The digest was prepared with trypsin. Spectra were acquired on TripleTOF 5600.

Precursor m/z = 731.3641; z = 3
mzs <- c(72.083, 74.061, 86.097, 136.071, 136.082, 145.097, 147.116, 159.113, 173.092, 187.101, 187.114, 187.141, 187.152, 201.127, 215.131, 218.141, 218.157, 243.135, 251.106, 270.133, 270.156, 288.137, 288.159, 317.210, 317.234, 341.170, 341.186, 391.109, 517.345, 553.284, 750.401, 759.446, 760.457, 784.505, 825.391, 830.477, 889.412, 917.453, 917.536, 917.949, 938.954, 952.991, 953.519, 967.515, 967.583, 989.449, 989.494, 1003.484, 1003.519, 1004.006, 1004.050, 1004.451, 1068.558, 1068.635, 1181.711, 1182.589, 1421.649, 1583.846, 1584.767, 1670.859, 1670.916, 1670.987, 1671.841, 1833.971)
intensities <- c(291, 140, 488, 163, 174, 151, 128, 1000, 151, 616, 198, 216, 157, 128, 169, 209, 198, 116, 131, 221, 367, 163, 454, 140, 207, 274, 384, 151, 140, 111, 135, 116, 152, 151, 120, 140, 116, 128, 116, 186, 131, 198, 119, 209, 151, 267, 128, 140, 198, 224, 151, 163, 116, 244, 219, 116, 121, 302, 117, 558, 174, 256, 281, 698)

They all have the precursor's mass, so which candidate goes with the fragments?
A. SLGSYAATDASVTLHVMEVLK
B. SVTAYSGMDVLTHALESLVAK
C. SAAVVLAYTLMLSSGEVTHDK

It is B, SVTAYSGMDVLTHALESLVAK. Match counts for b and y ions: 4 for A, 19 for B and 2 for C.

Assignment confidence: very high, 99%
Ion assignments:
72.083: Imm-V
74.061: y1^2
86.097: Imm-L/I
145.097: internal TA-28
147.116: y1
159.113: y3^2
173.092: internal TA
187.114: b2
201.127: y2-17
218.157: y2
243.135: internal LE
251.106: internal YS
270.156: b3-18
288.159: b3
317.210: y3
341.186: b4-18
517.345: y5
759.446: y7
830.477: y8
917.453: y17^2
917.949: y17^2 iso1
952.991: y18^2
967.583: y9
1003.519: y19^2
1004.006: y19^2 iso1
1068.635: y10
1181.711: y11
1583.846: y15
1670.859: y16
1671.841: y16 iso1
1833.971: y17